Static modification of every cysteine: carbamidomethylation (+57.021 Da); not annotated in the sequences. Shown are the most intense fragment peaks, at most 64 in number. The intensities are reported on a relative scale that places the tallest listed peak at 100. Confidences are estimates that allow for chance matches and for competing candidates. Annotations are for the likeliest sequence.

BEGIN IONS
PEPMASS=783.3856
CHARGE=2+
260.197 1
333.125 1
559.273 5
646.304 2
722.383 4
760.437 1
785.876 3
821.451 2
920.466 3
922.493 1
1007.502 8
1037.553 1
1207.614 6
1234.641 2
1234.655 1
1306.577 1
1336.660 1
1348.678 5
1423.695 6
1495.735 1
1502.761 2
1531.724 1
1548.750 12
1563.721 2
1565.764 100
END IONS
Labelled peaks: 260.197 is y2 | 760.437 is y6 | 920.466 is y7 | 1007.502 is y8 | 1207.614 is y9 | 1336.660 is y10 | 1423.695 is y11 | 559.273 is b5 | 646.304 is b6 | 1306.577 is b11 | 1565.764 is parent
Proposed peptide: AASEK[+72.0211]SCNCLLLK (prob. 0.75)

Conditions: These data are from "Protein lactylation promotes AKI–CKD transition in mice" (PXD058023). Sample origin: Mus musculus. Sample conditions: material: kidney. Protease: trypsin. The instrument was timsTOF Pro. Fragment peaks have been charge-reduced to 1+ wherever their charge could be determined.